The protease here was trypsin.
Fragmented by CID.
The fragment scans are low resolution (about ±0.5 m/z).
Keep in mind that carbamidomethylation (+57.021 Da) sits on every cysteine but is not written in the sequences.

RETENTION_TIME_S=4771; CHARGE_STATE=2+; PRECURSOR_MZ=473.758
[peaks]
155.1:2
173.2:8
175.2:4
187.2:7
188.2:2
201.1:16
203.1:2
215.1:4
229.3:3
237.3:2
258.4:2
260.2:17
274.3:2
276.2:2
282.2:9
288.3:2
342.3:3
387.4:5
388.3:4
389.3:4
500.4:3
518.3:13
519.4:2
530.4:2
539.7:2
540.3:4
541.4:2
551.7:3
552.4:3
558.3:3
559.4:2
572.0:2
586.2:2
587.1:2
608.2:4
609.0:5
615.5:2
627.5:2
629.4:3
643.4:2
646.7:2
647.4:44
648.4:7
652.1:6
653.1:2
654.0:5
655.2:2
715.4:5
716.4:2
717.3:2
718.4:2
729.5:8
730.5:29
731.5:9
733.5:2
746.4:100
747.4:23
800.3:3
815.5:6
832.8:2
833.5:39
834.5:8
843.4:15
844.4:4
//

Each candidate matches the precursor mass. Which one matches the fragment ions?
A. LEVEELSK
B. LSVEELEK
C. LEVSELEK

Answer B: LSVEELEK. Matched ions (b and y): 3 for A, 9 for B and 7 for C.

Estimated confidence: high
Peak assignments:
  173.2 a2
  201.1 b2
  276.2 y2
  282.2 b3-H2O
  389.3 y3
  518.3 y4
  519.4 y4 iso1
  540.3 b5-H2O
  558.3 b5
  629.4 y5-H2O
  643.4 a6
  647.4 y5
  648.4 y5 iso1
  729.5 y6-NH3
  746.4 y6
  747.4 y6 iso1
  815.5 y7-H2O
  833.5 y7
  834.5 y7 iso1